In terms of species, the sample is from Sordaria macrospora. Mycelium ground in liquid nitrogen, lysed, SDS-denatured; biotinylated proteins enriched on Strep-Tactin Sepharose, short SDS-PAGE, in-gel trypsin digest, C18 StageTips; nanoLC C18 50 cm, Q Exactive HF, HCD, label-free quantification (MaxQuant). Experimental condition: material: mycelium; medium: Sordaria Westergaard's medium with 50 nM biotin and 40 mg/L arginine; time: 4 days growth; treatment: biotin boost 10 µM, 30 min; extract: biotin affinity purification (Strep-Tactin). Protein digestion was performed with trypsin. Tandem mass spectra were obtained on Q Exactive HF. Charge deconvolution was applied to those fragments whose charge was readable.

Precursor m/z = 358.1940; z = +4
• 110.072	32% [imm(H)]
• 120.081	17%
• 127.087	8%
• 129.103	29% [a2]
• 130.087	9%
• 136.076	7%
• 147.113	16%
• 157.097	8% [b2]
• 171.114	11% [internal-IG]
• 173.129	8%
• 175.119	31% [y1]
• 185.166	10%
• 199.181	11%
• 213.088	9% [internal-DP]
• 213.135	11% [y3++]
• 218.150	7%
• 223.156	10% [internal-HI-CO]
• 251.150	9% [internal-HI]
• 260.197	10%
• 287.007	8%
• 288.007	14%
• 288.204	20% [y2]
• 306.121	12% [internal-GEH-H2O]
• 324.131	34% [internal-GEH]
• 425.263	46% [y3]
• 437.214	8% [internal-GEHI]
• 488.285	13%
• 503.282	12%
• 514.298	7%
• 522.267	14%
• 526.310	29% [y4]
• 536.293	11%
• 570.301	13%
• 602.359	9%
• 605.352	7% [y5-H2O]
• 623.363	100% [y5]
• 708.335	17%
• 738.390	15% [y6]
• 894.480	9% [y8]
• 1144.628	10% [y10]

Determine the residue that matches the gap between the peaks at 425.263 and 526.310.
Measured gap 101.047 versus residue mass 101.048: a match to threonine (T).

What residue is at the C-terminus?
Residue: arginine (R).

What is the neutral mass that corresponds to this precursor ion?
Computed: 1428.747 Da. Method: (m/z − 1.00728) × 4.

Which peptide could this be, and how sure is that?
VGEHIGVDPTHIR
Confidence in the match: very strong, 99%

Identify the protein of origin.
ubiquitinyl hydrolase 1 (SMACR_02643, A0A8S9A397), residues 891 to 903.

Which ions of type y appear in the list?
y1, y2, y3, y4, y5, y6, y8 and y10.

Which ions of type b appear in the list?
b2.

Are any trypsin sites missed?
No.